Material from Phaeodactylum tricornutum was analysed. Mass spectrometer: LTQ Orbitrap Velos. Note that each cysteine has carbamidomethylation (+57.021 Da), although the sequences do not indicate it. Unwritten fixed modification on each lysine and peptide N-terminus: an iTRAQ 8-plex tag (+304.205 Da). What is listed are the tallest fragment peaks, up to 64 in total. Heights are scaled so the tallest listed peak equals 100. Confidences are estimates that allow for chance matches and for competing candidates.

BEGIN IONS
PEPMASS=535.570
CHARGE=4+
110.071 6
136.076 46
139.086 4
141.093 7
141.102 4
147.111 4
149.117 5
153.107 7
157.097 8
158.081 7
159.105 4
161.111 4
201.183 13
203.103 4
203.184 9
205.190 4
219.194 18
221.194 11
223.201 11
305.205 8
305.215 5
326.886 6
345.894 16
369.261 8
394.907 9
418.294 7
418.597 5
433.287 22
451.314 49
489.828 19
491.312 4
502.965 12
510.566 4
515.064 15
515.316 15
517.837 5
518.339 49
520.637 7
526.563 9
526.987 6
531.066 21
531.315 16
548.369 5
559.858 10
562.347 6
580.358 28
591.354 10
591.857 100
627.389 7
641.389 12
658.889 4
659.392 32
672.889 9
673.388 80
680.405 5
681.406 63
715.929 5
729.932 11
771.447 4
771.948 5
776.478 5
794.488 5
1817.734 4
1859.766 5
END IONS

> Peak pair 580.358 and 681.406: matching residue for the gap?
For a gap of 101.048, the match is threonine (T), with residue mass 101.048.

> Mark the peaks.
ion	m/z
y1 +K	451.314
y2 +E	580.358
y3 +T	681.406
y4 +L	794.488
b1++ +K	369.261
b2++ +Q	433.287
b3++ +L	489.828
b4++ +G	518.339
b5++ +M(+15.99)	591.857
b6++ +Y	673.388
b7++ +L	729.932
y2-H2O	562.347
y4-H2O	776.478
b8-H2O++	771.447
precursor-H2O++++	531.066
precursor-NH3++++	531.315
imm(Y)	136.076
intact tag	305.215
b8-H2O++ isotope	771.948

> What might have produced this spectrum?
KQLGM(+15.99)YLTEK, almost certain, 99%